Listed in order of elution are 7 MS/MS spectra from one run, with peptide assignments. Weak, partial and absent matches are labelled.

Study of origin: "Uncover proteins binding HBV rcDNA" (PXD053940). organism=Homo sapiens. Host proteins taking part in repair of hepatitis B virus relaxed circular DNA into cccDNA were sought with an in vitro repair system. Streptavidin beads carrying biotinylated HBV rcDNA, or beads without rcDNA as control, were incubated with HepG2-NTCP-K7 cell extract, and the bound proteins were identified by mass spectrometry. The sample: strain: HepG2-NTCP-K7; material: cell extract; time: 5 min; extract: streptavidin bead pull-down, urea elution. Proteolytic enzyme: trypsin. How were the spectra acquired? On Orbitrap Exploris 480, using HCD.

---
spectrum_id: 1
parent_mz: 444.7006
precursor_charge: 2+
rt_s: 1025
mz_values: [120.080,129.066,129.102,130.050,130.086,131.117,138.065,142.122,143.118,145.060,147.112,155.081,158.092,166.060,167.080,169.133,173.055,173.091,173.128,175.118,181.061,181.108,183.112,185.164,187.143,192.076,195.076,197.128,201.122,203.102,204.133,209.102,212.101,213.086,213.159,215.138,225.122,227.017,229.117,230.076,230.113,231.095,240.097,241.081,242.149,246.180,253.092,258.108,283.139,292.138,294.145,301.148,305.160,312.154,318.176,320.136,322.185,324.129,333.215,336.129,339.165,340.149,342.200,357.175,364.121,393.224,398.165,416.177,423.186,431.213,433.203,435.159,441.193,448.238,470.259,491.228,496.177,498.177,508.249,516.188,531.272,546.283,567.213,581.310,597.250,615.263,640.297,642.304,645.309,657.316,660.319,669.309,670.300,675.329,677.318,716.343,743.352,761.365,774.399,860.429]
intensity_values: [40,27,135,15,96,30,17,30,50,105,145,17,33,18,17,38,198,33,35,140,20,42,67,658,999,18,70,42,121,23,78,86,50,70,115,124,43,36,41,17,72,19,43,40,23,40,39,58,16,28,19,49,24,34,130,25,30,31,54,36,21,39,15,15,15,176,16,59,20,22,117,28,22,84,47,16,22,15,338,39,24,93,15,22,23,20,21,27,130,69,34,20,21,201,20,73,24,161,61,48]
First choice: [Carbamyl]-EAHDAFR (prob. 85%); something else (prob. 15%)
Explained peaks: 508.249 y4 | 173.055 b1 | 393.224 y3 | 175.118 y1 | 645.309 y5 | 145.060 a1 | 716.343 y6 | 120.080 imm F | 158.092 y1-NH3 | 322.185 y2 | 305.160 y2-NH3 | 496.177 b4 | 491.228 y4-NH3 | 567.213 b5

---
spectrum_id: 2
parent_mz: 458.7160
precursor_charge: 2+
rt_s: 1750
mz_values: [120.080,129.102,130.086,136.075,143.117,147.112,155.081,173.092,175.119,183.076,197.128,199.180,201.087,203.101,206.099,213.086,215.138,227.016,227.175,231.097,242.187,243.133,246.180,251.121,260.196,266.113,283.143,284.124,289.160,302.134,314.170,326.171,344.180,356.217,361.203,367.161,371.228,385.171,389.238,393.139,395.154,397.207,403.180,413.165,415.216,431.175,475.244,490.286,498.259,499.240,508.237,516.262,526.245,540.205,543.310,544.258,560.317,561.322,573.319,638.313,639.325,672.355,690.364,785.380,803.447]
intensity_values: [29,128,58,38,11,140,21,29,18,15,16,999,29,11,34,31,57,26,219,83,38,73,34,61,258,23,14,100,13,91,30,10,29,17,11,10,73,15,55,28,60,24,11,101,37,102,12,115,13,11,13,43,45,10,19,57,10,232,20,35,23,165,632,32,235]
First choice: MFYNDVK (prob. 90%)
Explained peaks: 147.112 y1 | 129.102 y1-H2O | 251.121 a2 | 130.086 y1-NH3 | 136.075 imm Y | 638.313 y5 | 246.180 y2 | 785.380 y6 | 120.080 imm F | 344.180 y3-NH3 | 475.244 y4 | 361.203 y3

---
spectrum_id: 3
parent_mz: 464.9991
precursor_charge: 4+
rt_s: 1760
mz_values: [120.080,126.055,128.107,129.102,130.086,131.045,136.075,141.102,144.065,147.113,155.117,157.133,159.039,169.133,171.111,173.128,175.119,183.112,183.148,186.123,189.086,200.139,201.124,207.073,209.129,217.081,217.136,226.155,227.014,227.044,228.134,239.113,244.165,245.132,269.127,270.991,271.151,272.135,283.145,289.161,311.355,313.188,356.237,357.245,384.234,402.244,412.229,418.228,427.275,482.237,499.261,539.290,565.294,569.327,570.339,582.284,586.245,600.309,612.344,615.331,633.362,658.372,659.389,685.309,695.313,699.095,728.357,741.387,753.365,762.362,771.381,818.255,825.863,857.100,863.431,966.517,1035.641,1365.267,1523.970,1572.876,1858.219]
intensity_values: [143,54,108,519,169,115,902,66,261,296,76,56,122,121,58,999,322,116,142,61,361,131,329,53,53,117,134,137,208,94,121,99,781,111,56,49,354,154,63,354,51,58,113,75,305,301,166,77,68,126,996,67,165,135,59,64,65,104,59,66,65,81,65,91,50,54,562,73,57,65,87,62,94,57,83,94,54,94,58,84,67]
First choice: RNLDIERPT[Dehydrated]YTNLNR (prob. 85%); something else (prob. 15%)
Explained peaks: 499.261 b4 | 136.075 imm Y | 289.161 y2 | 271.151 b2 | 175.119 y1 | 384.234 b3 | 402.244 y3 | 272.135 y2-NH3 | 482.237 b4-NH3 | 356.237 a3 | 600.309 y5-NH3 | 863.431 y7 | 741.387 b6 | 539.290 b9++ | 612.344 b5

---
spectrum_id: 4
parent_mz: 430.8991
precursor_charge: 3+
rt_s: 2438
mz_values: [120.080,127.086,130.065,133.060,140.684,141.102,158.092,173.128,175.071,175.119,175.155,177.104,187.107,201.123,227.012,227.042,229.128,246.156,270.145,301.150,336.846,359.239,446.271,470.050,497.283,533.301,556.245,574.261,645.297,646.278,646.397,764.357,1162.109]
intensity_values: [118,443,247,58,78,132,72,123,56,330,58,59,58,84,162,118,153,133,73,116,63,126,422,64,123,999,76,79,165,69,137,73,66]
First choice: [Carbamidomethyl]-KDWSALSSLAR (prob. 70%); something else (prob. 30%)
Explained peaks: 533.301 y5 | 446.271 y4 | 175.119 y1 | 645.297 b5 | 229.128 y2-NH3 | 246.156 y2 | 359.239 y3 | 173.128 internal LS-CO | 301.150 b2 | 201.123 internal LS | 574.261 b4 | 556.245 b4-H2O | 158.092 y1-NH3 | 175.071 internal SS

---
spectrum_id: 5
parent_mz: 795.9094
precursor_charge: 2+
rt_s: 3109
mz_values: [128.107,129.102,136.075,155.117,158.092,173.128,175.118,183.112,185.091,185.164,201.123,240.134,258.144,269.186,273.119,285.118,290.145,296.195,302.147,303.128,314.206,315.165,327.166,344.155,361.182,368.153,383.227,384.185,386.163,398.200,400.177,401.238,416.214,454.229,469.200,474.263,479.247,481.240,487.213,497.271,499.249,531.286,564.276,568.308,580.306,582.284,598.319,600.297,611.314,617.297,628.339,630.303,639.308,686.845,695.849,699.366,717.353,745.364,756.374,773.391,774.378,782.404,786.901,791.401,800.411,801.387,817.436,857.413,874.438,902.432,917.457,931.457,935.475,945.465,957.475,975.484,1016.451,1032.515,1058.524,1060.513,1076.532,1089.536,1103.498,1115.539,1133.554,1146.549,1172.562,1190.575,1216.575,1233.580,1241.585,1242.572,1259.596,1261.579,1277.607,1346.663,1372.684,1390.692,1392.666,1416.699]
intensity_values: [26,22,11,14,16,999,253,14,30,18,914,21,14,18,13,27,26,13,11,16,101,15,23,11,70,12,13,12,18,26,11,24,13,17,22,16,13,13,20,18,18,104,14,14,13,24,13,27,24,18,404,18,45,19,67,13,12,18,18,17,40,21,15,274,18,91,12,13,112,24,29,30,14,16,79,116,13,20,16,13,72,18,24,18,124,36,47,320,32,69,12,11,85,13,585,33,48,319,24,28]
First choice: no reliable match

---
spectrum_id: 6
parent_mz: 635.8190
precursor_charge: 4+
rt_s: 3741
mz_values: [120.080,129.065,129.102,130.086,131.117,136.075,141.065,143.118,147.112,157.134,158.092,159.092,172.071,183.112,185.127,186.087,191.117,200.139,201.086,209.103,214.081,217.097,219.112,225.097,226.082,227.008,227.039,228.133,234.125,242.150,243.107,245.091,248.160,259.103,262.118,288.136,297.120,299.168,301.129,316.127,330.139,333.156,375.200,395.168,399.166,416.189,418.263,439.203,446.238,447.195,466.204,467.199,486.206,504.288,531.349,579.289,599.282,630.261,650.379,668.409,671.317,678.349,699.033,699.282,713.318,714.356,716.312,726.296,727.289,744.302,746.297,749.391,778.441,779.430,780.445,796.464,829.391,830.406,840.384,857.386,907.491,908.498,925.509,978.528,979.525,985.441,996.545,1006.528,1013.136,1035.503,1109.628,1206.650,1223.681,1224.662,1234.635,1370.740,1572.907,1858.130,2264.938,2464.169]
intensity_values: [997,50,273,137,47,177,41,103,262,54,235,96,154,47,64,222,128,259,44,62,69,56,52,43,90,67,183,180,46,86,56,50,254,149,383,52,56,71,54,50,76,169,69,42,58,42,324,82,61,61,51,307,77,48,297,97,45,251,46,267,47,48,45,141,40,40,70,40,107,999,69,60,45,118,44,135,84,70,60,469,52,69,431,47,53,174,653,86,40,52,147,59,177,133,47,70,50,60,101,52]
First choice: [Carbamidomethyl]-SNAHYNLQNAFNLAEQHLGLTK (prob. 70%); something else (prob. 30%)
Explained peaks: 744.302 b6 | 120.080 imm F | 996.545 y9 | 857.386 b7 | 925.509 y8 | 262.118 internal FN | 418.263 y4 | 467.199 b4 | 531.349 y5 | 129.102 y1-H2O | 668.409 y6 | 147.112 y1 | 200.139 internal NL-CO | 248.160 y2 | 630.261 b5 | 158.092 internal NA-CO | 186.087 internal NA | 228.133 internal NL | 136.075 imm Y | 1223.681 y11 | 985.441 b8 | 333.156 internal NAF | 259.103 b2 | 1109.628 y10 | 130.086 y1-NH3 | 796.464 y7 | 191.117 internal AF-CO | 242.150 internal LQ | 829.391 a7 | 439.203 a4 | 486.206 internal NAHY | 330.139 b3 | 299.168 internal NLA | 1370.740 y12 | 716.312 a6 | 375.200 internal FNL | 185.127 internal LA | 209.103 internal AH | 447.195 internal NAFN | 446.238 internal AFNL | 1206.650 y11-NH3 | 243.107 internal QN | 157.134 internal LA-CO | 301.129 internal HY | 979.525 y9-NH3 | 219.112 internal AF | 907.491 y8-H2O | 466.204 internal AEQH | 978.528 y9-H2O | 234.125 internal FN-CO | 201.086 internal AE | 225.097 b4-H2O++ | 395.168 internal EQH | 726.296 b6-H2O

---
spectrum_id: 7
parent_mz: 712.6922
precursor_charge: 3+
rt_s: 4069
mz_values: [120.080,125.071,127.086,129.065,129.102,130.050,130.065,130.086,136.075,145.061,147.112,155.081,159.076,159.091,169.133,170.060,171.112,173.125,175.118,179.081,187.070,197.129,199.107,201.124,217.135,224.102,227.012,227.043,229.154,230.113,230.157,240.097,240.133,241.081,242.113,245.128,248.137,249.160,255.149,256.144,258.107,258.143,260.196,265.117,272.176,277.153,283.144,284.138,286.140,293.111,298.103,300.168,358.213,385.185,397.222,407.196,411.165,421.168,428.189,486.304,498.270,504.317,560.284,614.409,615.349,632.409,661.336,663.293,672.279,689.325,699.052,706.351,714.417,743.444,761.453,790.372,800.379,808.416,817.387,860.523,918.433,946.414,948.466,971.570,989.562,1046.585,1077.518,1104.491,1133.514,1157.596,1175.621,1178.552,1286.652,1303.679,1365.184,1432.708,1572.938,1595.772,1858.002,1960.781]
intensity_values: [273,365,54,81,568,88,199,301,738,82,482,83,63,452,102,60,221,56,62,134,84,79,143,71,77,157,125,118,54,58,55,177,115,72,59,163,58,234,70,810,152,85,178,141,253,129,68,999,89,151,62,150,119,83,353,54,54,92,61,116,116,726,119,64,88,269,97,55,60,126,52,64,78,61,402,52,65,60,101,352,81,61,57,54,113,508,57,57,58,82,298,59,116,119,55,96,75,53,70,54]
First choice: [Carbamyl]-TPWLYEQEGEVEKPFIK (prob. 85%); something else (prob. 15%)
Explained peaks: 136.075 imm Y | 504.317 y4 | 129.102 y1-H2O | 1046.585 y9 | 147.112 y1 | 159.091 imm W | 761.453 y6 | 397.222 internal PWL | 860.523 y7 | 130.086 y1-NH3 | 1175.621 y10 | 120.080 imm F | 632.409 y5 | 260.196 y2 | 224.102 b2-H2O | 689.325 internal PWLYE | 560.284 internal PWLY | 358.213 internal PFI | 1303.679 y11 | 1286.652 y11-NH3 | 486.304 y4-H2O | 989.562 y8 | 817.387 internal PWLYEQ | 1432.708 y12 | 421.168 internal YEQ | 286.140 internal GEV | 145.061 b1 | 428.189 b3 | 743.444 y6-H2O | 242.113 b2 | 1595.772 y13